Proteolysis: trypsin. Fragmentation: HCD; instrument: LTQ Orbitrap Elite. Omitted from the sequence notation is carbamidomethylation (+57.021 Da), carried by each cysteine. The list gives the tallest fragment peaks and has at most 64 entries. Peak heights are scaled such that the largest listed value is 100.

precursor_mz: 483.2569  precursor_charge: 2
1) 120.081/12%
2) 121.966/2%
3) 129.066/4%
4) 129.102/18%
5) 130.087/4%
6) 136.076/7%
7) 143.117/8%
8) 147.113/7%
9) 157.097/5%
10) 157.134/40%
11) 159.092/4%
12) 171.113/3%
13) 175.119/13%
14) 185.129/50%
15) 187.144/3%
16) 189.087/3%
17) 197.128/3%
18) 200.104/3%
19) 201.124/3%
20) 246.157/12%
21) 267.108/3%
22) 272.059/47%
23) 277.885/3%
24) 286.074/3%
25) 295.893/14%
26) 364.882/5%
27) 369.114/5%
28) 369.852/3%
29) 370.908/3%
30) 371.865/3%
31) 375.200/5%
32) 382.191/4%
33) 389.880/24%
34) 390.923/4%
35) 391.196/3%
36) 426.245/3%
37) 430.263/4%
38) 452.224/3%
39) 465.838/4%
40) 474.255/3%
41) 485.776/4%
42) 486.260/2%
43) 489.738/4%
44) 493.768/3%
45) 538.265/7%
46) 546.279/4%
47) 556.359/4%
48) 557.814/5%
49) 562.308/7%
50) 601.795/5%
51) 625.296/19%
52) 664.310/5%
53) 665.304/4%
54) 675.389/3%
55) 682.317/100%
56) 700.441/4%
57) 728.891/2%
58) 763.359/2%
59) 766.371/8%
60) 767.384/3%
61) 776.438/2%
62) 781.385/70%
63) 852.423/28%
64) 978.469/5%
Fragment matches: 175.12 y1 +R, 246.16 y2 +A, 375.20 y3 +E, 538.27 y4 +Y, 625.30 y5 +S, 682.32 y6 +G, 781.39 y7 +V, 391.20 y7++, 852.42 y8 +A, 185.13 b2 +LA, 664.31 y6-H2O, 382.19 y7-H2O++, 157.13 a2, 474.26 p-H2O++, 129.10 int. VG-CO, 143.12 int. AV-CO, 157.10 int. VG, 171.11 int. AV, 136.08 Imm-Y
Best candidate: LAVGSYEAR
Confidence: very strong
Alternative assignments: none close
Molecular formula: C42H68N12O14
Calculated monoisotopic mass: 964.4978 Da
Precursor error: +1.5 ppm
Cleavages seen: 8 of 8
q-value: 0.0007
Neutral mass: 964.499 Da
Order not fixed by the main ion series: none